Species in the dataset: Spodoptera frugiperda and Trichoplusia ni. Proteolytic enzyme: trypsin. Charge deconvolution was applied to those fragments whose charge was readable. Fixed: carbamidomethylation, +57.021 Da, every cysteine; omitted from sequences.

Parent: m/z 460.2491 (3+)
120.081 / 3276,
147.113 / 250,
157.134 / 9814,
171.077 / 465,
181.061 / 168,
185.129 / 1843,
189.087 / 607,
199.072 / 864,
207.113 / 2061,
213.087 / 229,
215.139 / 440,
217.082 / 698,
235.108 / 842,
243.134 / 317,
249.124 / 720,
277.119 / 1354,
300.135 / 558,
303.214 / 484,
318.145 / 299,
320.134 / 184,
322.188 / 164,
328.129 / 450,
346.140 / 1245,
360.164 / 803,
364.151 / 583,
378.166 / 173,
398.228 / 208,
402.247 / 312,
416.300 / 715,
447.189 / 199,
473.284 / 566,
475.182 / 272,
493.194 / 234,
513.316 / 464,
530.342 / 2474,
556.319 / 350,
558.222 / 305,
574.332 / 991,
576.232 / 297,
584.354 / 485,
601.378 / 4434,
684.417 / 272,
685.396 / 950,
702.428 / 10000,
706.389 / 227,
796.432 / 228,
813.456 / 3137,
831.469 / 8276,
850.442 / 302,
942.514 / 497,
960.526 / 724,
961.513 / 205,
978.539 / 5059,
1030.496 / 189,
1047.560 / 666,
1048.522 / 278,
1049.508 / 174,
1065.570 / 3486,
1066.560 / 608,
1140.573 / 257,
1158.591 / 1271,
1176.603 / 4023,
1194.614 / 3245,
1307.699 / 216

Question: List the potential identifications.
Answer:
- AIESFETANLRK (confidence 99%)

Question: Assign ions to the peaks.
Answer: 120.081 immonium F; 147.113 y1; 157.134 a2; 185.129 b2; 189.087 int ES-CO; 199.072 int ES-H2O; 207.113 int SF-CO; 215.139 int IE-CO; 217.082 int ES; 235.108 int SF; 243.134 int IE; 249.124 int FE-CO; 277.119 int FE; 303.214 y2; 346.140 int ESF-H2O; 364.151 int ESF; 378.166 int FET; 416.300 y3; 493.194 int ESFE; 513.316 y4-NH3; 530.342 y4; 584.354 y5-NH3; 601.378 y5; 684.417 y6-H2O; 685.396 y6-NH3; 702.428 y6; 813.456 y7-H2O; 831.469 y7; 960.526 y8-H2O; 961.513 y8-NH3; 978.539 y8; 1047.560 y9-H2O; 1065.570 y9; 1176.603 y10-H2O; 1194.614 y10; 1307.699 y11

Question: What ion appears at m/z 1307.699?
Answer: The ion y11 accounts for m/z 1307.699: the last 11 residues (IESFETANLRK), charge 1+.